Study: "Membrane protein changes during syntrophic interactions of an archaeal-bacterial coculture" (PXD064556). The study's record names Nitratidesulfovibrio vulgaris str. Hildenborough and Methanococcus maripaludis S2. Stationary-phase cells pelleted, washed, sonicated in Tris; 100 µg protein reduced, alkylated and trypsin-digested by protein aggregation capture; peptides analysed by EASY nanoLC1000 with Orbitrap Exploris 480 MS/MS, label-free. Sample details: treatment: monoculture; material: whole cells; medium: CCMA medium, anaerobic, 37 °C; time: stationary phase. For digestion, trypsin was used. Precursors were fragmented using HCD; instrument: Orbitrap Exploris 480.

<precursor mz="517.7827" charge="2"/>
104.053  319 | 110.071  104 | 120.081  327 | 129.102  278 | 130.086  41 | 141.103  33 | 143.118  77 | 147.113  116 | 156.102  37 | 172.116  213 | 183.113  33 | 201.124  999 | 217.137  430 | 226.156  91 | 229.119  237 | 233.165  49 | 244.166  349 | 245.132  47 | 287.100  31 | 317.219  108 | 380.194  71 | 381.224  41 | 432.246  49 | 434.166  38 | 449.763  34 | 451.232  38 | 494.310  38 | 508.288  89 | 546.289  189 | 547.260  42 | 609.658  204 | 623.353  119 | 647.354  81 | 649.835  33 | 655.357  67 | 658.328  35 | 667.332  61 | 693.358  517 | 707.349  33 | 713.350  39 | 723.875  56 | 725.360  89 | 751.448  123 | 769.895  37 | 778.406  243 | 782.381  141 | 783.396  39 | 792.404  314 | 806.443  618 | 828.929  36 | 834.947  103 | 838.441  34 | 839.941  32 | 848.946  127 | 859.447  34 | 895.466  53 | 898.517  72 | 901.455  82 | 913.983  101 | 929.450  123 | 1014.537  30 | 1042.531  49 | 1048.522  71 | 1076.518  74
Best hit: DILFNDGIK
Confidence: very high
Mods: none | Monoisotopic mass: 1033.5444 Da | Matched intensity: 42% | Bond coverage: 6 of 8 | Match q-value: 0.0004 | Taxon: Methanococcus maripaludis
Interpreted peaks: 120.081 -> immonium F; 129.102 -> y1-H2O; 130.086 -> y1-NH3; 147.113 -> y1; 201.124 -> a2; 229.119 -> b2; 287.100 -> int. NDG; 317.219 -> y3; 432.246 -> y4; 434.166 -> int. FNDG; 546.289 -> y5; 693.358 -> y6; 806.443 -> y7
Probable second peptide in the scan: MLGIDRGPEGFFKELHPK, charge 4, m/z 518.53; its peaks: 244.166 -> y2; 245.132 -> b2; 381.224 -> y3; 494.310 -> y4; 623.353 -> y5; 751.448 -> y6; 898.517 -> y7